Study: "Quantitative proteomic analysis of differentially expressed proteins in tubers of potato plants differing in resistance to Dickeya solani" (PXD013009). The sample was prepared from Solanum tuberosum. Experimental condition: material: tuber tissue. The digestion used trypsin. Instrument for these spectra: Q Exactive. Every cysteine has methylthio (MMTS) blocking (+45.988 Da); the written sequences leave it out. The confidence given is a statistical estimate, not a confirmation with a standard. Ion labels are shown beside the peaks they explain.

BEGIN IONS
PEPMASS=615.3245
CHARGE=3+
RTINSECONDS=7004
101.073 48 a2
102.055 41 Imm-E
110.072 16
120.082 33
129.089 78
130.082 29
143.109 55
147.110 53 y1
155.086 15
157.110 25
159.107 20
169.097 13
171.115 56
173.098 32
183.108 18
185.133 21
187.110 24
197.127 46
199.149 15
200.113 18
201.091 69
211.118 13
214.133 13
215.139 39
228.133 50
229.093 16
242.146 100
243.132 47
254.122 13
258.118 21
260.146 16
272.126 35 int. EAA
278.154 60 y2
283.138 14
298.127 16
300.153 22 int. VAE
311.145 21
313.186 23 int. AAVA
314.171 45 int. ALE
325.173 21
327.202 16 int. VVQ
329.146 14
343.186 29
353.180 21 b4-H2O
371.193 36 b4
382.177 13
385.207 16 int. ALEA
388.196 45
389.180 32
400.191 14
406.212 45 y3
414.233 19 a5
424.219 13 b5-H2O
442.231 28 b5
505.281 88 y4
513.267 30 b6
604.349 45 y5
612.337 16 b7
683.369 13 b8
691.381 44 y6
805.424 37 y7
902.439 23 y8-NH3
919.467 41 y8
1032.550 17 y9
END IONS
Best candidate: GALEAAVAELNNSVVQMK
P(correct): 99%
Backbone bonds with an ion: 14 of 17
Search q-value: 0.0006
Protein match: WIT1/2 N-terminal helical bundle domain-containing protein (KY290_032747, A0ABQ7UEK9)
Position in protein: 403-420
Organism: Solanum tuberosum
Precursor neutral mass: 1842.952 Da